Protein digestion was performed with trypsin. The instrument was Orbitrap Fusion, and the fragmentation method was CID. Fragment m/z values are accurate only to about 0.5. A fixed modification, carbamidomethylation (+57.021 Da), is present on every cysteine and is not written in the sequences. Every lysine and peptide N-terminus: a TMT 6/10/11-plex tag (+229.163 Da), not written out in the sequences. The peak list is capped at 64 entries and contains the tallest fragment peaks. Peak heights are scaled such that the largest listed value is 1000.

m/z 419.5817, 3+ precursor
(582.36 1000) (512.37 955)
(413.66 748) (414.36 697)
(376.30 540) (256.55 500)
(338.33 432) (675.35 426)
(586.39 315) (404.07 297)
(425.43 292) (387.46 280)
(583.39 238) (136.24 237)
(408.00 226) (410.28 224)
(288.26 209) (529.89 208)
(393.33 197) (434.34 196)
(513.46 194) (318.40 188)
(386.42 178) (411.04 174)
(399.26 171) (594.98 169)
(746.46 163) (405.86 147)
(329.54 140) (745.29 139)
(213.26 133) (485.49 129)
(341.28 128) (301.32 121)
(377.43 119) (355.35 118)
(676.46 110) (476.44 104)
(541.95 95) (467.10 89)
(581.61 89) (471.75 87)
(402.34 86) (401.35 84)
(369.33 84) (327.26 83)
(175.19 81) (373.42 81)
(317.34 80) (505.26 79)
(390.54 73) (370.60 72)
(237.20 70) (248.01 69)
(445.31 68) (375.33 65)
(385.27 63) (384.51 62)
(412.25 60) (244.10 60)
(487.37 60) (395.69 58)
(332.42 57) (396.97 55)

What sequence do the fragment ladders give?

Precursor (3+) at m/z 419.5817: neutral mass 1255.723 Da.

y series, reading in from the C-terminus, initial value water plus a proton (19.018):
y1 175.19: +156.17 = R
y2 288.26: +113.07 = L/I
y3 425.43: +137.17 = H
y4 512.37: +86.94 = S
y5 675.35: +162.98 = Y
y6 746.46: +71.11 = A
Step from the final y ion to the whole peptide (MH+): 510.27 = residues not identified by this step

b ladder from the N-terminus, baseline proton = 1.007:
b1 301.32: +300.31 = A with the terminal +229.16
b2 414.36: +113.04 = L/I
b4 582.36: +168.00 = possibly A + P

Joining the ladders at b 414.36 and y 746.46: 96.92 = P

AIPAYSHLR matches; calculated mass 1255.724 Da. The ladders do not distinguish L from I.

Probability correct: 99%
Annotation: 136.24 is immonium Y, 175.19 is y1, 213.26 is y3(2+), 256.55 is y4(2+), 288.26 is y2, 301.32 is b1, 338.33 is y5(2+), 373.42 is b5(2+), 386.42 is a2, 413.66 is precursor-H2O(3+), 414.36 is b2, 425.43 is y3, 476.44 is b7-H2O(2+), 485.49 is b7(2+), 512.37 is y4, 513.46 is y4 iso1, 541.95 is b8(2+), 582.36 is b4, 583.39 is b4 iso1, 675.35 is y5, 676.46 is y5 iso1, 746.46 is y6